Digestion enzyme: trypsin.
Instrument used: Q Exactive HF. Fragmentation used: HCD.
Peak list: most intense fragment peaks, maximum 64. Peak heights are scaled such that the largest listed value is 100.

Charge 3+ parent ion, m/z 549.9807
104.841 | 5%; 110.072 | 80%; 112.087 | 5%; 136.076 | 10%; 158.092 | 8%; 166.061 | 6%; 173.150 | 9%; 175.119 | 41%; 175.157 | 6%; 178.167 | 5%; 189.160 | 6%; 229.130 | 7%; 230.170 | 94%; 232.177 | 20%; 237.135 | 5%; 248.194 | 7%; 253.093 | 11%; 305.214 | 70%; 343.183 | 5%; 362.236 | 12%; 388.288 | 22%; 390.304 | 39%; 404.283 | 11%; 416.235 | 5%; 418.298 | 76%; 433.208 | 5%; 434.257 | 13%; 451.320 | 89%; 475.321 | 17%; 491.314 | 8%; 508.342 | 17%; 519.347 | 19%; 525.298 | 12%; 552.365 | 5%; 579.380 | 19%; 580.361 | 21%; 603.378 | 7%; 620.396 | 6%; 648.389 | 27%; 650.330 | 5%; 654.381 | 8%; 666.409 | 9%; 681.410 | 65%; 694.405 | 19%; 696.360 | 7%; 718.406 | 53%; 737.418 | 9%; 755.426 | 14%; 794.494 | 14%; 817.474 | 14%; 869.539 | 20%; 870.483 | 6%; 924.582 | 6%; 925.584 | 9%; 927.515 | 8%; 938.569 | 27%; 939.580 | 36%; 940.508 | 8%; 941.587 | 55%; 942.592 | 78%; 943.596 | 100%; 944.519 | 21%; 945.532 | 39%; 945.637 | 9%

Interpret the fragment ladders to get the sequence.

For precursor m/z 549.9807 and charge 3+: neutral mass 1646.920 Da.

Stepping through the y ions from the C-terminus, beginning from water plus a proton (19.018):
y1 451.320: +432.302 = K(+304.21)
y2 508.342: +57.022 = G
y3 579.380: +71.038 = A
y4 694.405: +115.025 = D
MH+ minus the last y ion: 953.52 = an open gap

b-ion ladder, read starting at the N-terminus, from a single proton (1.007):
b1 362.236: +361.229 = G with the terminal +304.21
b2 475.321: +113.085 = L/I
b3 603.378: +128.057 = Q
b4 718.406: +115.028 = D
b5 817.474: +99.068 = V

Given the precursor mass, the b ion at 817.474 and the y ion at 694.405 break bonds that are 137.06 apart: H

The peptide assignment is [TMTpro]-GLQDVHDAGK[TMTpro], for which the calculated mass is 1646.924 Da. Telling L from I takes more than these masses.

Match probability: 99%
Fragment ions:
m/z 110.072: H immonium
m/z 305.214: tag ion
m/z 362.236: b1
m/z 416.235: y5(2+)
m/z 451.320: y1
m/z 475.321: b2
m/z 491.314: y2-NH3
m/z 508.342: y2
m/z 579.380: y3
m/z 603.378: b3
m/z 694.405: y4
m/z 718.406: b4
m/z 817.474: b5